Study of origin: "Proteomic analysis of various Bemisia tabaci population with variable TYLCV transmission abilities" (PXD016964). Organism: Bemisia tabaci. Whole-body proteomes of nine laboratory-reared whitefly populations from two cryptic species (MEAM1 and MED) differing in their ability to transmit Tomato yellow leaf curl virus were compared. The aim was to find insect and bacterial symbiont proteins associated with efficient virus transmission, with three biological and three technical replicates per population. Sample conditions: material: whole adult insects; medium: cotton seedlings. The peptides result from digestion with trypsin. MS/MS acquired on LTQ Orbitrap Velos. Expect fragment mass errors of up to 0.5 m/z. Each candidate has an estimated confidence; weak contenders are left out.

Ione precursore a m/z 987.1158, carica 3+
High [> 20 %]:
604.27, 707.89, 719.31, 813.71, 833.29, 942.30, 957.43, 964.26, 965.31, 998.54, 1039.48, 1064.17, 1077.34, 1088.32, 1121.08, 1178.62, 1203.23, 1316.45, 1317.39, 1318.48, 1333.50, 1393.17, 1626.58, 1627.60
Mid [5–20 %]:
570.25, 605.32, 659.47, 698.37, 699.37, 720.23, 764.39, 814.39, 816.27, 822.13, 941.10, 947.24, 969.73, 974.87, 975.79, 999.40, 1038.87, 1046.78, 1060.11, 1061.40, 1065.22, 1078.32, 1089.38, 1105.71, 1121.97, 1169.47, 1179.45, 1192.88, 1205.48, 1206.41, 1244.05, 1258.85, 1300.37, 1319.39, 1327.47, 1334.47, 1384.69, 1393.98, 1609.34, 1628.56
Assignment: NPNMLQQMMDNPLVQQLMNDPSNMR
Reliability: 99%
Alternatives: none
PTMs: none; Elemental formula: C120H199N37O40S5; Theoretical neutral mass: 2958.3279 Da; Precursor error: -0.8 ppm; Taxon: Bemisia tabaci; Order taken from the database: N1-L5, Q6-M8, L13-V14, P21-N23
Identified fragments: 570.25 [b5], 604.27 [y5], 605.32 [y5 13C], 707.89 [b12 2+], 719.31 [y6], 720.23 [y6 13C], 764.39 [b13 2+ or y13-H2O 2+], 813.71 [b14 2+], 833.29 [y7], 942.30 [b16 2+], 947.24 [y8-NH3], 957.43 [b8], 964.26 [y8], 965.31 [y8 13C], 998.54 [b17 2+], 1064.17 [b18 2+], 1077.34 [y9], 1078.32 [y9 13C], 1088.32 [b9], 1089.38 [b9 13C], 1121.08 [b19 2+], 1169.47 [b20-H2O 2+], 1178.62 [b20 2+], 1203.23 [b10], 1205.48 [y10], 1300.37 [b11-NH3], 1316.45 [y11-NH3], 1317.39 [b11], 1318.48 [b11 13C], 1327.47 [b23 2+], 1333.50 [y11], 1334.47 [y11 13C], 1393.17 [b24 2+], 1626.58 [b14], 1627.60 [b14 13C]